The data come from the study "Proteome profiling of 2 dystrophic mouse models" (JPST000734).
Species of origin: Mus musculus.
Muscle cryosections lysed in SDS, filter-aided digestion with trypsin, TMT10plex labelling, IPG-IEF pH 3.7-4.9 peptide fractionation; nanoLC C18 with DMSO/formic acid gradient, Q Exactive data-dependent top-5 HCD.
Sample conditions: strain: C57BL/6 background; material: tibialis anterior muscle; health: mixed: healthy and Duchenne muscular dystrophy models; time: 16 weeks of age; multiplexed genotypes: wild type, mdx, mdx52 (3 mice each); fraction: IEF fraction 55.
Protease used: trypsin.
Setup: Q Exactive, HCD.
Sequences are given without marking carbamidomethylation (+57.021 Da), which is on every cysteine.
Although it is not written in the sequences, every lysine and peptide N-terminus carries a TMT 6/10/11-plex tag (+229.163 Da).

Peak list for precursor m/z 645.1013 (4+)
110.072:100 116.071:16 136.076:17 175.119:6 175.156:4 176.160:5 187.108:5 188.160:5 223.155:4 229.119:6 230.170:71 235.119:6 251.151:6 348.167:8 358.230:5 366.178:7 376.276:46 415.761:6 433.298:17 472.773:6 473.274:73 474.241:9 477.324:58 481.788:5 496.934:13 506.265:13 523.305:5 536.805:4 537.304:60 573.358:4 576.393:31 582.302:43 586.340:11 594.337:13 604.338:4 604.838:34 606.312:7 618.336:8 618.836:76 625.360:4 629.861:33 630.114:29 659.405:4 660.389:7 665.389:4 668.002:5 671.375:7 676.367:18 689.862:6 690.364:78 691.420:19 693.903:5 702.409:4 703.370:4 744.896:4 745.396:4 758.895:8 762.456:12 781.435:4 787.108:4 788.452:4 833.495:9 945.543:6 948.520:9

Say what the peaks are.
376.28  y1+ +K
477.32  y2+ +T
576.39  y3+ +V
691.42  y4+ +D
762.46  y5+ +A
833.50  y6+ +A
948.52  y7+ +D
745.40  y15+++
415.76  b3++ +NKE
945.54  b4+ +D
473.27  b4++
537.30  b5++ +Q
618.84  b6++ +Y
690.36  b7++ +E[Methyl]
758.90  b8++ +H
506.27  b8+++
582.30  b10+++ +LD
668.00  b13+++ +AAD
223.16  internal HL-CO
229.12  internal LD
251.15  internal HL
366.18  internal HLD
110.07  imm H
136.08  imm Y
230.17  tag ion

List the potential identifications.
NKEDQYE[Methyl]HLDAADVTK (prob. 90%)

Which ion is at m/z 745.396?
Ion y15+++ is the peak at m/z 745.396: the last 15 residues (KEDQYEHLDAADVTK), charge 3+.

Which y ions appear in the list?
y1, y2, y3, y4, y5, y6, y7 and y15.